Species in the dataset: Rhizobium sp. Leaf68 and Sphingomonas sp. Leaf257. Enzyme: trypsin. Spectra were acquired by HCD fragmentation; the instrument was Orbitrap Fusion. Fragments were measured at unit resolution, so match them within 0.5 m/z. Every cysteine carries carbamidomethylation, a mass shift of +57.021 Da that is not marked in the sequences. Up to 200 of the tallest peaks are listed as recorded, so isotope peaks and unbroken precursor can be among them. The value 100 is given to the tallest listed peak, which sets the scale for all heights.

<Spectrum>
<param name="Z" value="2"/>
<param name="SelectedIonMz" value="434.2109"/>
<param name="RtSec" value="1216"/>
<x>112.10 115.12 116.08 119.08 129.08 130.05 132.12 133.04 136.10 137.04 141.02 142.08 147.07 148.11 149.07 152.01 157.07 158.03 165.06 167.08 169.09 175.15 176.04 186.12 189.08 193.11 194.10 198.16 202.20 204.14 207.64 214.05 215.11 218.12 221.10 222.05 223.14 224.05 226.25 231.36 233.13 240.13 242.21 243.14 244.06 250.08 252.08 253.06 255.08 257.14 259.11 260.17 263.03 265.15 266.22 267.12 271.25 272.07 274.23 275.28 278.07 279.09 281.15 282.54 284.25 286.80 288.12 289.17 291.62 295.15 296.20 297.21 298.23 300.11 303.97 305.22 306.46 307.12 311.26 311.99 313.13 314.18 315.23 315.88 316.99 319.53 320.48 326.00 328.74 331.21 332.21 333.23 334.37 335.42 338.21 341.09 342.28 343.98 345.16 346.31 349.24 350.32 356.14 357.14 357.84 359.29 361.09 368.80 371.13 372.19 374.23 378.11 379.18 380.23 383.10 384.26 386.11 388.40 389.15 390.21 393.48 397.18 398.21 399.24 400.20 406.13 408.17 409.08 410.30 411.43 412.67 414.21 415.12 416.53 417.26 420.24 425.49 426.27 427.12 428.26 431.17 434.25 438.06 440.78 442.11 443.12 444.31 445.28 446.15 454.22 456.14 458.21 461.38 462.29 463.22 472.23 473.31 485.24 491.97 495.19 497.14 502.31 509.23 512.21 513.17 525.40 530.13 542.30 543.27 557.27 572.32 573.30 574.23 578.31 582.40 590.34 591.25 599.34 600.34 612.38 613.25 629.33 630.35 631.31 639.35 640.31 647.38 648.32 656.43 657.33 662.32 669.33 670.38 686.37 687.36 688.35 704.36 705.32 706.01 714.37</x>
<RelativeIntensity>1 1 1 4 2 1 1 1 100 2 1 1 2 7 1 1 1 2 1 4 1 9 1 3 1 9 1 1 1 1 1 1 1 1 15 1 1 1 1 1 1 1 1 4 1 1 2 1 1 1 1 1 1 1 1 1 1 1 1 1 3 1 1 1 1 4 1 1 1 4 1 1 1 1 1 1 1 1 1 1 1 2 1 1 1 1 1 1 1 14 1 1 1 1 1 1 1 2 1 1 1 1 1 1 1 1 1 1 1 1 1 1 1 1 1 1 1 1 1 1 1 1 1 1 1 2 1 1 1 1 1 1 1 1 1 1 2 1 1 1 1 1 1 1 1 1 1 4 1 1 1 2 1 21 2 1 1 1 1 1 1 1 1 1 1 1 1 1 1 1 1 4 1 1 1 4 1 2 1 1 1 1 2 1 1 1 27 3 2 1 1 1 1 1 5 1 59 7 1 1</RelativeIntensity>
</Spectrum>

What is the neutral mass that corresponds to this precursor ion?
866.407 Da, the result of (m/z minus 1.00728) times 2.

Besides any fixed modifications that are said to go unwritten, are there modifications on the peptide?
Modifications to report: none.

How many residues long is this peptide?
It contains 8 residues.

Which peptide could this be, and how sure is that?
* YGGQMGVR [firm]

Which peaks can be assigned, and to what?
y1 175.15
a2 193.11
b2 221.10
b3 278.07
y3-NH3 314.18
y3 331.21
y4-NH3 445.28
y4-NH3 isotope 446.15
y4 462.29
y4 isotope 463.22
y5-NH3 573.30
y5-NH3 isotope 574.23
y5 590.34
y5 isotope 591.25
y6-NH3 630.35
y6-NH3 isotope 631.31
y6 647.38
y6 isotope 648.32
y7-NH3 687.36
y7-NH3 isotope 688.35
y7 704.36
y7 isotope 705.32